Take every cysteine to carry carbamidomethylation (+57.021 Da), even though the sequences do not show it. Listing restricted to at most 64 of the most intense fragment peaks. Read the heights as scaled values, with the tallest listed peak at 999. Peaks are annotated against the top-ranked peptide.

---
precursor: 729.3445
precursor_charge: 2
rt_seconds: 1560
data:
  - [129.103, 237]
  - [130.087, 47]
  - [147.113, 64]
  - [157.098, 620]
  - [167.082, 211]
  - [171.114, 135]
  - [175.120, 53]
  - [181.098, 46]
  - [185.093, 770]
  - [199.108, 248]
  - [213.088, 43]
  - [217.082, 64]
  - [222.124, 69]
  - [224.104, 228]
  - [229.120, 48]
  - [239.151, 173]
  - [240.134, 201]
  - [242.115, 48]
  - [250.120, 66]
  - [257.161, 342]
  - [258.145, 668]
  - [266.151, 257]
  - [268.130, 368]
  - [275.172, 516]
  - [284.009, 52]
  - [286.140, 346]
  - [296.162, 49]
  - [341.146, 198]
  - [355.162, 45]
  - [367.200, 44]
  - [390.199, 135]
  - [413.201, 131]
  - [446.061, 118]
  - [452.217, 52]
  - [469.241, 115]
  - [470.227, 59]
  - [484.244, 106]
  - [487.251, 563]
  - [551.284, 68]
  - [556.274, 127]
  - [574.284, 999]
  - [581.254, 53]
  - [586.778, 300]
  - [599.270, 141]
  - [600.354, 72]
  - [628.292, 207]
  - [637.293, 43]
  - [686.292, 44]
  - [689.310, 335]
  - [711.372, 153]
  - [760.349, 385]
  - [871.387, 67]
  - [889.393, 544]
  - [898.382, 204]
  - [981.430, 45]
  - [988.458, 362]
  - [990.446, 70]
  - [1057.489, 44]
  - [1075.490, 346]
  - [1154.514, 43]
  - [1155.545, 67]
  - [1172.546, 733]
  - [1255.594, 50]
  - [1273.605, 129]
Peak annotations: y1 +K (147.113), y2 +Q (275.172), y3 +D (390.199), y4 +P (487.251), y5 +S (574.284), y6 +D (689.310), y7 +A (760.349), y8 +E (889.393), y9 +V (988.458), y10 +S (1075.490), y11 +P (1172.546), y11(2+) (586.778), b2 +SP (185.093), b3 +T (286.140), b5 +PS (470.227), y1-H2O (129.103), y1-NH3 (130.087), y2-H2O (257.161), y4-H2O (469.241), y5-H2O (556.274), y8-H2O (871.387), y10-H2O (1057.489), y12-H2O(2+) (628.292), b2-H2O (167.082), b3-H2O (268.130), b5-H2O (452.217), b6-H2O (551.284), a2 (157.098), a3 (258.145), internal PT-CO (171.114), internal PT-H2O (181.098), internal PT (199.108), internal PD (213.088), internal VE (229.120), internal PTP (296.162), internal PDQ (341.146), internal PSVE (413.201), internal PSVEA (484.244), internal PSVEAD (599.270)
Top hit: SPTPSVEADSPDQK
Match confidence: 99%
PTMs: none | Share of listed intensity explained: 82% | Bonds covered: 12 of 13 | From protein: GRAM domain-containing protein 2B (GRAMD2B, Q96HH9) | Protein positions: 49-62 | Taxon: Homo sapiens

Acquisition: Origin (species): Homo sapiens. Fragmentation was done with HCD.